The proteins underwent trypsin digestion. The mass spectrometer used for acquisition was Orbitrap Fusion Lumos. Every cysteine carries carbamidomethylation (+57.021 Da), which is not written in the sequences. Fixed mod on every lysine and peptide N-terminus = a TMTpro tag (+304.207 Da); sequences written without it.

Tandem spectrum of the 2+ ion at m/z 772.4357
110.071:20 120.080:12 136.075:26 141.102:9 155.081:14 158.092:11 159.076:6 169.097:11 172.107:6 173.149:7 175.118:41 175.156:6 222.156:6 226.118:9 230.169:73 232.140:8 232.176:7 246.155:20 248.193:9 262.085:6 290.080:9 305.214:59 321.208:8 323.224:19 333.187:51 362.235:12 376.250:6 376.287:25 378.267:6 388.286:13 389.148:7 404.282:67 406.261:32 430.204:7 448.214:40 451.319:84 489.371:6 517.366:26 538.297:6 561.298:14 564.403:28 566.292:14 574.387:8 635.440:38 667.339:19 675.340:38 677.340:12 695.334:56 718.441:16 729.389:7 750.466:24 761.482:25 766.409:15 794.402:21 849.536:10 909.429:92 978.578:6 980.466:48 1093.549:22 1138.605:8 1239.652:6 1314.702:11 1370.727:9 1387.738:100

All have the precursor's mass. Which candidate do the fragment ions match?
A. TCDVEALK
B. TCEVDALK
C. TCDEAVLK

B.

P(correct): 0.99
Ions assigned:
y1	451.319
y2	564.403
y3	635.440
y4	750.466
y5	849.536
y6	978.578
y7	1138.605
b1	406.261
b2	566.292
b3	695.334
b4	794.402
b5	909.429
b6	980.466
b7	1093.549
y7-NH3^2+	561.298
a1	378.267
a2	538.297
a3	667.339
a4	766.409
CEV internal	389.148
cleaved tag	305.214